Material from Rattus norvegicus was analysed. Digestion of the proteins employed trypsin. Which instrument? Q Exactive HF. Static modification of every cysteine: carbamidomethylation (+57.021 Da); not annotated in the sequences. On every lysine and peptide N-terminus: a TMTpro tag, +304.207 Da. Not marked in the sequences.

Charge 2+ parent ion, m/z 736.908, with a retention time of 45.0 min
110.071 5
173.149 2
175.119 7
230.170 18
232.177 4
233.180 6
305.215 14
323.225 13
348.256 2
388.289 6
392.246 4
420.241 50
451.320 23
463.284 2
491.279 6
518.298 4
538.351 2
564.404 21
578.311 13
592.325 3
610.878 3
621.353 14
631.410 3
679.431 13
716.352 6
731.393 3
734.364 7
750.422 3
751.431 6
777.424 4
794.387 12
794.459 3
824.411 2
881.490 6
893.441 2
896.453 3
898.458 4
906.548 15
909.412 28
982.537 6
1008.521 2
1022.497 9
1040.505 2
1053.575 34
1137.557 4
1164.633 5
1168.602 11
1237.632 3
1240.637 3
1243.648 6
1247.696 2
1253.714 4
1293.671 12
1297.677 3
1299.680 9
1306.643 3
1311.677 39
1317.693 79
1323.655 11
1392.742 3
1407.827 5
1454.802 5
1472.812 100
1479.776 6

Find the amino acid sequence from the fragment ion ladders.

The precursor has m/z 736.908 and charge 2+, which gives a neutral mass of 1471.801 Da.

y fragments, read from the C-terminus, starting with one water and one proton (19.018):
y1 451.320: +432.302 = K(+304.21)
y2 564.404: +113.084 = L/I
y3 679.431: +115.027 = D
y4 794.459: +115.028 = D
y5 881.490: +87.031 = S
y6 982.537: +101.047 = T
y7 1053.575: +71.038 = A
Beyond the last y ion, up to the whole peptide (MH+): 419.23 = tentatively D, after taking off the terminal +304.21

b-ion series, N-terminus onward, starting at 1.007 (a proton):
b1 420.241: +419.234 = tentatively D, after taking off the terminal +304.21
b2 491.279: +71.038 = A
b3 592.325: +101.046 = T
b5 794.387: +202.062 = a gap that may be A + M, or D + S (this step gives no order)
b6 909.412: +115.025 = D
b7 1022.497: +113.085 = L/I
What remains between the final b ion and the whole peptide (MH+, less water)? 432.30 = K(+304.21)

Reading, N- to C-terminus: <419.234>ATSDDLK (unresolved stretches are given as masses). L = Leu or Ile.

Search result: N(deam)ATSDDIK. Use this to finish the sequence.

Gap 419.234 -> (tmtpro)-N(deam) (419.234)
Total: 1471.802 Da calculated, 1471.801 Da from the precursor.

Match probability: 99%
Fragment matches:
ion	m/z
p	1472.81
b(1)	420.24
y(7)	1053.58
b(6)	909.41
y(1)	451.32
y(2)	564.40
intact tag	305.22
y(3)	679.43
b(5)	794.39
b(7)	1022.50
y(5)	881.49
y(6)	982.54
b(2)	491.28
y(4)-NH3	777.42
a(1)	392.25
b(3)	592.33
y(4)	794.46
a(2)	463.28